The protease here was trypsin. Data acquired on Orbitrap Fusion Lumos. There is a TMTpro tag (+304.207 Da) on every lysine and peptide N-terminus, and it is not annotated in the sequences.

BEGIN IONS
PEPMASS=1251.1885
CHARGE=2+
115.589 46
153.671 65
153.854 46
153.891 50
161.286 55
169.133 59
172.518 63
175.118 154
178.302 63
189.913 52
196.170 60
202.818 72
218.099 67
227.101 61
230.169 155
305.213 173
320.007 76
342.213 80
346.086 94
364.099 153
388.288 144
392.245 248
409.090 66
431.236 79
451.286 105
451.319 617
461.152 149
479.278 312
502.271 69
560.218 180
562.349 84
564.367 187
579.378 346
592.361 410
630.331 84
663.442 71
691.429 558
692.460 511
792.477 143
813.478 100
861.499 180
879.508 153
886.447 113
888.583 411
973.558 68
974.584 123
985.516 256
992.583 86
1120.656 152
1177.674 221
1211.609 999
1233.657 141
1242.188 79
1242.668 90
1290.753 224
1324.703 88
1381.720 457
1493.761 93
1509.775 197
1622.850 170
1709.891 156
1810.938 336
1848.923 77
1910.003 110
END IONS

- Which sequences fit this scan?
    SSLVTSLQGLPEVQQQAGQAR: 0.99

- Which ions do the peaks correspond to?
  175.12 is y1, 227.10 is internal-PE, 305.21 is intact tag, 392.25 is b1, 431.24 is y4, 451.29 is a2, 479.28 is b2, 502.27 is y5, 564.37 is a3, 592.36 is b3, 630.33 is y6, 691.43 is b4, 792.48 is b5, 861.50 is b6-H2O, 879.51 is b6, 886.45 is y8, 974.58 is b7-H2O, 985.52 is y9, 1120.66 is b8, 1177.67 is b9, 1211.61 is y11, 1242.19 is precursor-H2O++, 1242.67 is precursor-NH3++, 1290.75 is b10, 1324.70 is y12, 1381.72 is y13, 1509.78 is y14, 1622.85 is y15, 1709.89 is y16, 1810.94 is y17, 1910.00 is y18

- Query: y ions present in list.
  y1, y4, y5, y6, y8, y9, y11, y12, y13, y14, y15, y16, y17 and y18.

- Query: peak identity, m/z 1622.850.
  The peak at m/z 1622.850 is assigned to y15, which represents the last 15 residues (LQGLPEVQQQAGQAR), charge 1+.

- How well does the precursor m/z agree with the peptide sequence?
  The calculated m/z is 1251.1858, so the error is +2.2 ppm.

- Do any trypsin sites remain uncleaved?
  Missed sites: 0.